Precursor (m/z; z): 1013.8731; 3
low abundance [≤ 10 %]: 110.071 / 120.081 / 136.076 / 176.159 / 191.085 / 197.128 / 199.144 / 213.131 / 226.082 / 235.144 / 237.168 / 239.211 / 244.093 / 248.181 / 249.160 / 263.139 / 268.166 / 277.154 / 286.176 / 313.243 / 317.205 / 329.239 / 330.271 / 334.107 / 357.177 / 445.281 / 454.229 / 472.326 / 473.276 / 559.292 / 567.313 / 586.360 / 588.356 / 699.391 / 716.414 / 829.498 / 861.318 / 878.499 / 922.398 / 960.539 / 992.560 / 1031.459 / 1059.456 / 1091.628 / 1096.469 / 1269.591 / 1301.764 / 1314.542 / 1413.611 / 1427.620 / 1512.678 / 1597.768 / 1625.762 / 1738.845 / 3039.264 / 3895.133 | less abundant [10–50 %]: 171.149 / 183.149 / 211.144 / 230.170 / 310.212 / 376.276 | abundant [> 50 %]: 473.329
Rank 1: VVSMDENFHPLNELIPLVYIQDPK(+229.16)
Est. probability: 99%
Mods: a TMT 6/10/11-plex tag on K24
Precursor error: -0.5 ppm
Explained intensity: 87%
Cleavages seen: 15 of 23
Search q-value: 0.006
Measured neutral mass: 3038.597 Da
Residues whose order the peaks leave open: M4-F8, P10-L11, N12-E13, P16-L17
Peak identities: 473.329 (y2), 211.144 (PL internal), 230.170 (whole tag), 310.212 (PLV internal), 183.149 (PL-CO internal), 376.276 (y1), 171.149 (a2), 716.414 (y4), 588.356 (y3), 992.560 (y6), 1512.678 (b13), 1059.456 (b9), 473.276 (PLVY internal), 829.498 (y5), 1738.845 (b15), 1301.764 (y9), 199.144 (b2), 1625.762 (b14), 136.076 (Imm-Y), 1031.459 (a9), 249.160 (YI-CO internal), 110.071 (Imm-H), 357.177 (LNE internal), 244.093 (EN internal), 263.139 (VY internal), 286.176 (b3), 454.229 (PLNE internal), 567.313 (PLNEL internal), 120.081 (Imm-F), 1091.628 (y7), 586.360 (PLVYI internal), 699.391 (y4-NH3), 922.398 (b8), 268.166 (b3-H2O), 235.144 (VY-CO internal), 1597.768 (a14), 237.168 (y2++), 277.154 (YI internal), 334.107 (SMD internal), 1269.591 (b11), 226.082 (EN-H2O internal)

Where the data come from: The origin of the sample is Homo sapiens. Sample details: material: esophageal biopsy; multiplexed: Barrett's esophagus, paired adjacent normal and non-Barrett's control biopsies. Digestion enzyme: trypsin. Source instrument: Q Exactive HF-X. Where isotope peaks gave a fragment's charge, it was converted to its singly charged m/z.